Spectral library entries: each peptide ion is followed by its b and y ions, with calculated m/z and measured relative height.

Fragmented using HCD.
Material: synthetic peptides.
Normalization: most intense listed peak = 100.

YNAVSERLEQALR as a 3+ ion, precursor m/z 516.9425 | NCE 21
BEGIN PEAKS
175.119;1 y1
244.153;1 y4(2+)
278.114;27 b2
288.203;1 y2
349.151;13 b3
359.240;1 y3
410.701;1 b7(2+)
443.267;1 y7(2+)
448.219;3 b4
487.299;3 y4
507.788;5 y8(2+)
531.764;1 b9(2+)
551.304;73 y9(2+)
595.794;1 b10(2+)
600.838;39 y10(2+)
616.341;1 y5
636.357;100 y11(2+)
693.378;29 y12(2+)
729.425;1 y6
END PEAKS

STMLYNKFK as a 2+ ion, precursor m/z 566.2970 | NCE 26
BEGIN PEAKS
147.113;45 y1
189.087;42 b2
294.181;5 y2
320.127;23 b3
472.257;61 y7(2+)
522.781;24 y8(2+)
536.319;19 y4
699.382;84 y5
812.466;100 y6
943.507;77 y7
END PEAKS

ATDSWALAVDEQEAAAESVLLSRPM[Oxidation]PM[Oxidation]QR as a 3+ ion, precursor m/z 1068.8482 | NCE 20
BEGIN PEAKS
175.119;11 y1
375.151;11 b4
561.230;15 b5
630.831;6 y10(2+)
632.267;28 b6
745.352;24 b7
788.403;10 y13(2+)
816.389;30 b8
894.958;6 y16(2+)
915.457;24 b9
947.455;19 y7
959.480;13 y17(2+)
1023.509;13 y18(2+)
1034.487;7 y8
1088.030;16 y19(2+)
1145.544;92 y20(2+)
1159.527;6 b11
1195.078;98 y21(2+)
1230.597;100 y22(2+)
1287.139;64 y23(2+)
1322.657;45 y24(2+)
END PEAKS

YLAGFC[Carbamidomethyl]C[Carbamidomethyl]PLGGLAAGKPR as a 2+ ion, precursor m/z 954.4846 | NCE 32
BEGIN PEAKS
175.119;11 y1
272.172;22 y2
277.155;18 b2
348.192;3 b3
400.267;4 y3
457.288;11 y4
518.817;6 y11(2+)
528.325;15 y5
598.832;6 y12(2+)
599.362;15 y6
678.847;12 y13(2+)
712.312;3 b6
712.446;6 y7
752.382;5 y14(2+)
769.468;16 y8
780.892;11 y15(2+)
816.411;21 y16(2+)
826.489;37 y9
872.953;3 y17(2+)
939.573;5 y10
1036.626;100 y11
1196.657;36 y12
1309.607;3 b12
1356.688;37 y13
1380.644;5 b13
1503.756;7 y14
1631.814;14 y16
END PEAKS